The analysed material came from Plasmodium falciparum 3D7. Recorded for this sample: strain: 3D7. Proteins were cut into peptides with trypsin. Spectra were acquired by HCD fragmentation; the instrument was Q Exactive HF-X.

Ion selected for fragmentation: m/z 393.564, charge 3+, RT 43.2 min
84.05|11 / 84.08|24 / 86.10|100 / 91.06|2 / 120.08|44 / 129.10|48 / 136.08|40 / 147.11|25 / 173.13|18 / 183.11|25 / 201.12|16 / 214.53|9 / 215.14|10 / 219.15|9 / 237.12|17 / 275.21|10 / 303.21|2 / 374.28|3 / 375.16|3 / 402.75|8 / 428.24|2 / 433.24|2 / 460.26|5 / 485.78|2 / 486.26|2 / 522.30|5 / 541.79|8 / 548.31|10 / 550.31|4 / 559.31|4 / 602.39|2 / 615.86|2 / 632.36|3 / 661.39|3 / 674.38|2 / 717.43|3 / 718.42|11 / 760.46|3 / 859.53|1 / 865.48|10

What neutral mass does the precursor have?
Evaluating 3 × (m/z − 1.00728) gives 1177.670 Da.

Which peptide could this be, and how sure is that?
LTVFGIGSEKK
Estimated confidence: 99%

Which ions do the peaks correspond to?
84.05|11 imm E-H2O / 84.08|24 imm K-NH3 / 86.10|100 imm L/I / 91.06|2 ? / 120.08|44 imm F / 129.10|48 y1-H2O / 136.08|40 ? / 147.11|25 y1 / 173.13|18 int TV-CO / 183.11|25 int TV-H2O / 201.12|16 int TV / 214.53|9 ? / 215.14|10 b2 / 219.15|9 ? / 237.12|17 ? / 275.21|10 y2 / 303.21|2 ? / 374.28|3 ? / 375.16|3 ? / 402.75|8 ? / 428.24|2 ? / 433.24|2 y8^2 / 460.26|5 ? / 485.78|2 ? / 486.26|2 ? / 522.30|5 ? / 541.79|8 ? / 548.31|10 y5 / 550.31|4 ? / 559.31|4 ? / 602.39|2 ? / 615.86|2 ? / 632.36|3 ? / 661.39|3 y6 / 674.38|2 ? / 717.43|3 ? / 718.42|11 y7 / 760.46|3 ? / 859.53|1 ? / 865.48|10 y8

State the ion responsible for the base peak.
The peak at m/z 86.10 belongs to imm L/I, i.e. the immonium ion of leucine or isoleucine.

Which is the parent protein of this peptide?
Uncharacterized protein (PF3D7_1135400, Q8II11), residues 122 to 132.

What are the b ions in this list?
b2.

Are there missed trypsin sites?
Cleavage was missed after K10, for a total of 1.